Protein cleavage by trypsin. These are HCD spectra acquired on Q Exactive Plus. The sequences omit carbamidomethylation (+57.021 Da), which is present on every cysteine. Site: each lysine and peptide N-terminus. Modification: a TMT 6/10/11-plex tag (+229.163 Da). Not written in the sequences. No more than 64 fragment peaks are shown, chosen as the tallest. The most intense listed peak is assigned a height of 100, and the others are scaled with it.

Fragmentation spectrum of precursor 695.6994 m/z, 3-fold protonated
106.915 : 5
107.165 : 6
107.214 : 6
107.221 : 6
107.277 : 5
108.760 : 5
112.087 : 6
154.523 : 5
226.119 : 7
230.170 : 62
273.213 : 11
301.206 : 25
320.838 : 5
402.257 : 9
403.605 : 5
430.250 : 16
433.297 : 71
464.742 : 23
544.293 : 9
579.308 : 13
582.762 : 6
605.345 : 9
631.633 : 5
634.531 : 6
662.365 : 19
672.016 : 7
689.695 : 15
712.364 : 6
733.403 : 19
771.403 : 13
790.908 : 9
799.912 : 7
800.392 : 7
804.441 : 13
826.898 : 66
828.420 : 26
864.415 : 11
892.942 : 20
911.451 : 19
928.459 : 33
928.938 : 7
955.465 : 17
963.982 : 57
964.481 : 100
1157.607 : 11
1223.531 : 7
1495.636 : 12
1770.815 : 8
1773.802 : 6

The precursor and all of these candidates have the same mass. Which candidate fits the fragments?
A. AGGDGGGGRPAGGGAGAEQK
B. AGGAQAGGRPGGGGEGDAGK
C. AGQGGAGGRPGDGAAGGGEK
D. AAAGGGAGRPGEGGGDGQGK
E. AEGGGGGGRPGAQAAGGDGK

Candidate E. Count the b and y ions that match: 2 for A, 5 for B, 3 for C, 5 for D and 17 for E.

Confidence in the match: 99%
Fragment annotation: 433.297 y_2 | 605.345 y_4 | 662.365 y_5 | 733.403 y_6 | 804.441 y_7 | 1157.607 y_11 | 579.308 y_11 2+ | 771.403 y_16 2+ | 799.912 y_17 2+ | 828.420 y_18 2+ | 892.942 y_19 2+ | 301.206 b_1 | 430.250 b_2 | 544.293 b_4 | 464.742 b_9 2+ | 712.364 b_15 2+ | 826.898 b_18 2+ | 790.908 y_17-H2O 2+ | 911.451 b_9-NH3 | 273.213 a_1 | 402.257 a_2 | 689.695 precursor-H2O 3+ | 226.119 PGA internal | 112.087 immonium R-NH3 | 230.170 whole tag